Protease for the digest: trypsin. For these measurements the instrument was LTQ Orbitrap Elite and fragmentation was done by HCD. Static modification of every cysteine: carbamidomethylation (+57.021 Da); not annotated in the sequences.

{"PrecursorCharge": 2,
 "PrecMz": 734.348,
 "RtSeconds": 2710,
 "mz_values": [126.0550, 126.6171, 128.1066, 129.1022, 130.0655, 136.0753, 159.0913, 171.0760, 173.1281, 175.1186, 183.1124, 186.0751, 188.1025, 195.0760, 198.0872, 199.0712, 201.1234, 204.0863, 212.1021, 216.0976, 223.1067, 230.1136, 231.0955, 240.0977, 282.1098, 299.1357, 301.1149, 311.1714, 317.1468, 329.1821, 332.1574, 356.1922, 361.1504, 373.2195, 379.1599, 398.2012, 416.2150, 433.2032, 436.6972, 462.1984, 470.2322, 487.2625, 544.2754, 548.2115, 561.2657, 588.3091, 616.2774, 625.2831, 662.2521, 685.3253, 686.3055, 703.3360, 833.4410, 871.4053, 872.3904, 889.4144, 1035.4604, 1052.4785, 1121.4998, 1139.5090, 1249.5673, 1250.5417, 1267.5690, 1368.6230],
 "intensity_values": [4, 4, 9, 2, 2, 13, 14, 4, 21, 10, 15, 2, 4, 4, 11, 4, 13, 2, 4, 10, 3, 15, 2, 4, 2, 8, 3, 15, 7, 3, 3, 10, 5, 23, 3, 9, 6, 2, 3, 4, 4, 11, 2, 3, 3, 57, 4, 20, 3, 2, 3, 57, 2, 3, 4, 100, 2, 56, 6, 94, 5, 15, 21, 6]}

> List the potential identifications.
1. VTQSYWDTNPTR, 0.99

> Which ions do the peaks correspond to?
889.41 [y7] | 1139.51 [y9] | 703.34 [y6] | 588.31 [y5] | 1052.48 [y8] | 373.22 [y3] | 1267.57 [y10] | 173.13 [a2] | 625.28 [y10-H2O++] | 311.17 [b3-H2O] | 183.11 [b2-H2O] | 1250.54 [y10-NH3] | 230.11 [internal TQ] | 159.09 [immonium W] | 201.12 [b2] | 136.08 [immonium Y] | 487.26 [y4] | 198.09 [internal QS-H2O] | 175.12 [y1] | 356.19 [y3-NH3] | 216.10 [internal QS] | 398.20 [b4-H2O] | 299.14 [internal TQS-H2O] | 317.15 [internal TQS] | 1368.62 [y11] | 416.22 [b4] | 1121.50 [y9-H2O] | 361.15 [internal QSY-H2O] | 1249.57 [y10-H2O] | 212.10 [internal NP] | 872.39 [y7-NH3] | 470.23 [y4-NH3] | 188.10 [internal QS-CO] | 329.18 [b3] | 871.41 [y7-H2O] | 561.27 [b5-H2O] | 379.16 [internal QSY] | 436.70 [y7-NH3++] | 686.31 [y6-NH3] | 685.33 [y6-H2O] | 1035.46 [y8-NH3]

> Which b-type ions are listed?
b2, b3 and b4.

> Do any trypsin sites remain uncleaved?
No.

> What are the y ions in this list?
y1, y3, y4, y5, y6, y7, y8, y9, y10 and y11.

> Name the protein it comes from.
Thrombospondin-1 (THBS1, P07996), residues 1043 to 1054.